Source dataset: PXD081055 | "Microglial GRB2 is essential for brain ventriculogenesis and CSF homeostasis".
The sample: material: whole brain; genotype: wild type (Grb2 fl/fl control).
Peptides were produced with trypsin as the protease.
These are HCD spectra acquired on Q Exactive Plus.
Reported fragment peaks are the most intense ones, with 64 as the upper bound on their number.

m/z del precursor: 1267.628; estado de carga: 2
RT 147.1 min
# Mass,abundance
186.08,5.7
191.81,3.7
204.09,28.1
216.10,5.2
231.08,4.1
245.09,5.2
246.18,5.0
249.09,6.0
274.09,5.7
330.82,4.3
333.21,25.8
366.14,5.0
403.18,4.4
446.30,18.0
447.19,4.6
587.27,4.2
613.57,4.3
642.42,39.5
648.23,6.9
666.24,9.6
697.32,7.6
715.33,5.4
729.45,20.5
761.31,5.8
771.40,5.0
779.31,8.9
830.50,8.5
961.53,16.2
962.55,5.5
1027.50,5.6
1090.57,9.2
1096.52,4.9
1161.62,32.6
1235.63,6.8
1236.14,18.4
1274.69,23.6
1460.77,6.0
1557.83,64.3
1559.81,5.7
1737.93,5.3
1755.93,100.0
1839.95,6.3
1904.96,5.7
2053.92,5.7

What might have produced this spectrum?
1) LSDSQTM[Oxidation]PTPWLAEMTSPVISVK: 99%

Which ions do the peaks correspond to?
246.18	y2
333.21	y3
446.30	y4
642.42	y6
729.45	y7
830.50	y8
961.53	y9
1090.57	y10
1161.62	y11
1274.69	y12
1460.77	y13
1557.83	y14
1755.93	y16
403.18	b4
779.31	b7
1737.93	y16-H2O
761.31	b7-H2O
1235.63	parent-CH4SO++
216.10	int SQ
231.08	int TM[Oxidation]-H2O
245.09	int M[Oxidation]P
249.09	int TM[Oxidation]
447.19	int TM[Oxidation]PT
1236.14	parent-CH4SO++ isotope

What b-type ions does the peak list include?
b4 and b7.

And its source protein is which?
Coxsackievirus and adenovirus receptor homolog (Cxadr, P97792), residues 178 to 200.

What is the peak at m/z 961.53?
Peak m/z 961.53 -> y9: the last 9 residues (MTSPVISVK), charge 1+.

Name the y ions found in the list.
y2, y3, y4, y6, y7, y8, y9, y10, y11, y12, y13, y14 and y16.